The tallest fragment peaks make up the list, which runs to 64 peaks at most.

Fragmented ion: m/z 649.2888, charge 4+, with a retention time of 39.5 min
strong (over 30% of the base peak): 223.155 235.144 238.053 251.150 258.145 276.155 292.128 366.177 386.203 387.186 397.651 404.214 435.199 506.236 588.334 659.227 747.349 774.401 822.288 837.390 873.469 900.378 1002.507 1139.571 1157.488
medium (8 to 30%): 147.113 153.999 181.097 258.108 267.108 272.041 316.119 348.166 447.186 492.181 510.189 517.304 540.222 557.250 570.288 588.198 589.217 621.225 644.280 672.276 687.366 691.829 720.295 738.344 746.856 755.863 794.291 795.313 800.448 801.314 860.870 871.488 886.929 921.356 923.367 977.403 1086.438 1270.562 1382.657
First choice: HIDC(cys)AYVYQNEHEVGEAIQEK (prob. 90%)
Share of listed intensity explained: 62%; Bond coverage: 17 of 20; Protein's organism: Homo sapiens; Neutral mass: 2593.126 Da; Residues the ladder does not order: H1-I2, N10-E11, G15-E16
Peaks accounted for:
  147.113 y1+
  276.155 y2+
  404.214 y3+
  517.304 y4+
  588.334 y5+
  774.401 y7+
  873.469 y8+
  1002.507 y9+
  1139.571 y10+
  570.288 y10++
  1382.657 y12+
  691.829 y12++
  755.863 y13++
  837.390 y14++
  886.929 y15++
  251.150 b2+
  366.177 b3+
  588.198 b4+
  659.227 b5+
  822.288 b6+
  921.356 b7+
  258.145 y2-H2O+
  386.203 y3-H2O+
  387.186 y3-NH3+
  746.856 y13-H2O++
  747.349 y13-NH3++
  348.166 b3-H2O+
  223.155 a2+
  794.291 a6+
  258.108 internal QE
  267.108 internal EH
  292.128 internal YQ

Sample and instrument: This sample is of Homo sapiens origin. The sample: strain: A549; material: cells; extract: streptavidin pull-down of biotinylated proteins. Enzymatic digestion was performed using trypsin. Instrument: Q Exactive HF; fragmentation: HCD.